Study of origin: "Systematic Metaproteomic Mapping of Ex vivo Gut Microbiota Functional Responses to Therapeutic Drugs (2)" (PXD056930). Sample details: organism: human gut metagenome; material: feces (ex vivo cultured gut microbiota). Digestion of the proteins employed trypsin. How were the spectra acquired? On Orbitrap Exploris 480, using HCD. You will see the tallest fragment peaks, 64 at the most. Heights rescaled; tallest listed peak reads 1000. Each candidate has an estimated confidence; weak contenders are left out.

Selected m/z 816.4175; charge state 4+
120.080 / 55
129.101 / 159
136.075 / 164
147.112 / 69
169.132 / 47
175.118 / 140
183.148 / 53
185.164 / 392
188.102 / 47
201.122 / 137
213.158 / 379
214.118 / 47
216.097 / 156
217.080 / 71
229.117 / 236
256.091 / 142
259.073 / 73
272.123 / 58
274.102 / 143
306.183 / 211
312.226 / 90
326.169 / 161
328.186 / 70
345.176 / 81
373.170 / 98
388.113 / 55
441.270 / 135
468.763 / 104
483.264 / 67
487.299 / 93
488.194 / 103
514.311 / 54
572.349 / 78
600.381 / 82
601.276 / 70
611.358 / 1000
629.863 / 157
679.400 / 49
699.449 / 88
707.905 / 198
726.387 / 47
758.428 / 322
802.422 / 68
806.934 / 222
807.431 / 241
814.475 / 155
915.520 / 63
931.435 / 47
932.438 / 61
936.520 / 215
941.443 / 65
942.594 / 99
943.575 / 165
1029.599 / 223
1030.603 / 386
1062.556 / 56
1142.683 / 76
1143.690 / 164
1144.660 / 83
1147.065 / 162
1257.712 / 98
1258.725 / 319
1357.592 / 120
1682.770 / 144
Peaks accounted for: 129.101 [y1-H2O], 136.075 [immonium Y], 147.112 [y1], 185.164 [a2], 213.158 [b2], 306.183 [y5^2+], 312.226 [b3], 326.169 [int. PVE], 328.186 [int. VEV], 441.270 [b4], 468.763 [y8^2+], 514.311 [y4], 611.358 [y5], 726.387 [y6], 936.520 [y8], 1147.065 [y20^2+]
Top hit: VIVEVNTSQPVELEGMHDSYVPLDPPNRK
Confidence: high
Modifications: none
Calculated monoisotopic mass: 3261.6340 Da
Precursor error: +2.1 ppm
Matched intensity: 37%
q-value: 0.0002
Precursor neutral mass: 3261.641 Da